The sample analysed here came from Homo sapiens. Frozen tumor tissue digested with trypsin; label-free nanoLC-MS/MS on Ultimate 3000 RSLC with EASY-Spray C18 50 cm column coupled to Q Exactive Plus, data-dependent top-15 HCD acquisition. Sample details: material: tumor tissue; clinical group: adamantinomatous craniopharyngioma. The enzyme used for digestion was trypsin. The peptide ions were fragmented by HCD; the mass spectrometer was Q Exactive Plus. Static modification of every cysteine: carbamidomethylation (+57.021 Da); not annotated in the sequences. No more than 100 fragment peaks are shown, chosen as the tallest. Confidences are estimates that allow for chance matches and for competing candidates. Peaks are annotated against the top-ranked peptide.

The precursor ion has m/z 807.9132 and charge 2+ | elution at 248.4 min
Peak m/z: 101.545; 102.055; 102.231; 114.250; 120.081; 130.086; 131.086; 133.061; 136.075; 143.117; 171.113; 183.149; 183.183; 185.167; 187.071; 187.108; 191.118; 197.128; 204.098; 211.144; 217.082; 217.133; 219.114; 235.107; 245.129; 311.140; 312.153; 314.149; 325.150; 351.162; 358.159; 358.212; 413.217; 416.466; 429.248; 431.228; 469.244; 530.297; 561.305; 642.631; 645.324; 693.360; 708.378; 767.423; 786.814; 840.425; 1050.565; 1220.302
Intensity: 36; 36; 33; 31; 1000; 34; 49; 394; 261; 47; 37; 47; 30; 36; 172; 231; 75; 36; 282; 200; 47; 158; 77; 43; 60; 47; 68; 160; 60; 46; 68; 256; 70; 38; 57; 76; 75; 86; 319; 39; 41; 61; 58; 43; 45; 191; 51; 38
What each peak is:
| m/z | ion |
|---|---|
| 133.061 | y1 +N |
| 204.098 | y2 +A |
| 351.162 | y3 +F |
| 561.305 | y5 +PL |
| 708.378 | y6 +F |
| 312.153 | b3 +DVP |
| 645.324 | b6 +FSV |
| 187.071 | y2-NH3 |
| 187.108 | a2 |
| 183.149 | internal-PL-CO |
| 191.118 | internal-FA-CO |
| 197.128 | internal-VP |
| 211.144 | internal-PL |
| 217.133 | internal-PF-CO |
| 219.114 | internal-FA |
| 235.107 | internal-FS |
| 245.129 | internal-PF |
| 311.140 | internal-YF |
| 358.212 | internal-FPL |
| 429.248 | internal-PLFA |
| 431.228 | internal-VPFS |
| 530.297 | internal-PFSVV |
| 693.360 | internal-PFSVVY |
| 120.081 | imm. F |
| 136.075 | imm. Y |
Call: DVPFSVVYFPLFAN (very high)
Mods: none; Bonds covered: 7 of 13; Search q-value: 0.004; Protein: Mitochondrial glutamate carrier 1 (SLC25A22, Q9H936); Protein's organism: Homo sapiens; Observed mass: 1613.812 Da